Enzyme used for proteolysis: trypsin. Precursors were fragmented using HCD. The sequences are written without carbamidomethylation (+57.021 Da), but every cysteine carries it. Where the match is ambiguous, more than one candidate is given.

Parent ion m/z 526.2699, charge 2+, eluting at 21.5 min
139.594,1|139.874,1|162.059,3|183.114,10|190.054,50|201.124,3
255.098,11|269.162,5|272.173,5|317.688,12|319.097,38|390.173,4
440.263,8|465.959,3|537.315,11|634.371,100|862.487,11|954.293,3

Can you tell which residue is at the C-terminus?
Arginine [R].

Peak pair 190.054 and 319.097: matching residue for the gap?
gap=129.043; residue=glutamate (E); residue mass=129.043

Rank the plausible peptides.
[+42.0106]-M[+15.9949]EVPPPAPR (99%)

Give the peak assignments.
- 162.059: a1
- 190.054: b1
- 255.098: b2-64
- 269.162: y5^2
- 272.173: y2
- 317.688: y6^2
- 319.097: b2
- 390.173: a3
- 440.263: y4
- 537.315: y5
- 634.371: y6
- 862.487: y8

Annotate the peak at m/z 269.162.
m/z: 269.162 | Ion: y5^2 | Description: the last 5 residues (PPAPR), charge 2+

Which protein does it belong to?
Complex I assembly factor TIMMDC1, mitochondrial (TIMMDC1, Q9NPL8), residues 1 to 9.

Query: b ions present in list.
b1 and b2.